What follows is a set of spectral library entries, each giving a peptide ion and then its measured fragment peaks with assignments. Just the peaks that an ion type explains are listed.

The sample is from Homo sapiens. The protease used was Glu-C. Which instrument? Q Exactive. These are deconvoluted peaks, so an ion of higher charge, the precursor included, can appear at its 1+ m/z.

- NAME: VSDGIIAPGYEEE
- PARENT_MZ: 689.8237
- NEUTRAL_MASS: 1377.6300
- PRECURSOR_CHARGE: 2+
Mass Int. Annotation
102.055 26 E immonium
130.050 15 y1-H2O+
136.076 33 Y immonium
148.060 49 y1+
169.097 7 b2-H2O+
187.108 7 b2+
259.091 71 y2-H2O+
277.103 12 y2+
284.197 13 int. GII
286.140 15 int. DGI
318.145 33 int. PGY
350.135 5 int. GYE
355.234 6 int. GIIA
359.156 14 b4+
373.171 39 int. SDGI
389.182 6 int. APGY
444.245 25 a5+
447.188 49 int. PGYE
454.230 7 b5-H2O+
472.241 20 b5+
576.230 32 int. PGYEE
585.324 6 b6+
705.272 10 y6-H2O+
723.284 100 y6+
794.320 32 y7+
Assignment confidence: 99%